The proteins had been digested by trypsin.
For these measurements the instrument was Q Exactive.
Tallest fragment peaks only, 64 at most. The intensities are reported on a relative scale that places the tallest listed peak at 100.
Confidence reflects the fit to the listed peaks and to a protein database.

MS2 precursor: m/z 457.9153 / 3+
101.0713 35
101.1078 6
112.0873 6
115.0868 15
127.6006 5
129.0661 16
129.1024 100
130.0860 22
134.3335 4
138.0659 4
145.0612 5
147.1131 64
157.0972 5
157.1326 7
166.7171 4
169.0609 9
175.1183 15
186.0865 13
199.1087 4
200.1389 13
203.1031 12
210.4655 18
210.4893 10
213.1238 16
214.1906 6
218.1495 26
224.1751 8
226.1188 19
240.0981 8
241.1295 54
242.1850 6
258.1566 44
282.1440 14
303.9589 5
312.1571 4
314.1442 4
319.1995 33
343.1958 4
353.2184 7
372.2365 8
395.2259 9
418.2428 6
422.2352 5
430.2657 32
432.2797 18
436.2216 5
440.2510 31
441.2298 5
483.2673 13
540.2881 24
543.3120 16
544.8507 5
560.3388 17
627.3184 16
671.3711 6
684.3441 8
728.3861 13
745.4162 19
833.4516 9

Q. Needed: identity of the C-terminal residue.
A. That is lysine (K).

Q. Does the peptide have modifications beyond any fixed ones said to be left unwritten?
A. No, there is none to report.

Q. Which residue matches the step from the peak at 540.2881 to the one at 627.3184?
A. A gap of 87.0303 fits serine (S), residue mass 87.0320.

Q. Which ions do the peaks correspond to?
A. 129.1024 y1-H2O, 147.1131 y1, 241.1295 b2-NH3, 258.1566 b2, 101.0713 immonium Q, 319.1995 y3, 218.1495 y2, 540.2881 b5, 130.0860 y1-NH3, 745.4162 y7, 226.1188 int PQ, 432.2797 y4, 560.3388 y5, 543.3120 y5-NH3, 627.3184 b6, 728.3861 y7-NH3, 200.1389 y2-H2O, 483.2673 b4, 186.0865 int QG, 684.3441 b7, 112.0873 immonium R-NH3, 671.3711 y6-NH3, 101.1078 immonium K, 145.0612 int GS, 314.1442 int GQQ, 343.1958 int QLT

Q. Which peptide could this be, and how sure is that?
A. TRPQGSGQQLTAK
Confidence: firm

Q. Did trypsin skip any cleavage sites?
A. Missed sites: 0.

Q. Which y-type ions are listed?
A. y1, y2, y3, y4, y5 and y7.

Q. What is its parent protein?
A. Coproporphyrinogen III oxidase (cgoX, P32397), residues 210 to 222.